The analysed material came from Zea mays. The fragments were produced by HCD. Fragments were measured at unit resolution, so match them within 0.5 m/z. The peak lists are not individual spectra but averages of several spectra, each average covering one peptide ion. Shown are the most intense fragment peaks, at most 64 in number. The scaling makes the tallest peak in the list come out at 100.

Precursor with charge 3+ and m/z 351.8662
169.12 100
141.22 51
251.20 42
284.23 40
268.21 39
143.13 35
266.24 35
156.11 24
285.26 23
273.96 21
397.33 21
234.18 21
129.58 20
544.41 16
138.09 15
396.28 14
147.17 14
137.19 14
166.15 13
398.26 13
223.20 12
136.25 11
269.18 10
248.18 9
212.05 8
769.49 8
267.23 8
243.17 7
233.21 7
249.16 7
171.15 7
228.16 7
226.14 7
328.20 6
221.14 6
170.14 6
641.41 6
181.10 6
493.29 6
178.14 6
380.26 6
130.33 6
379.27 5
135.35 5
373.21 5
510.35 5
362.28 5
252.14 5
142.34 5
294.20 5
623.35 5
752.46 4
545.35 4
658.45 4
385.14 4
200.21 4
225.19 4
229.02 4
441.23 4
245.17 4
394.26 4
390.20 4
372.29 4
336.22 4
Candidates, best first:
* PAVQNFLHK, probability 0.99
Modifications: none | Share of listed intensity explained: 43%
Peaks accounted for:
b2+ 169.12
a2+ 141.22
y2+ 284.23
b3+ 268.21
y2-H2O+ 266.24
y3+ 397.33
y4+ 544.41
b4+ 396.28
y1+ 147.17
y3-NH3+ 380.26
b5+ 510.35
b7-H2O+ 752.46
y4+ isotope 545.35
y5+ 658.45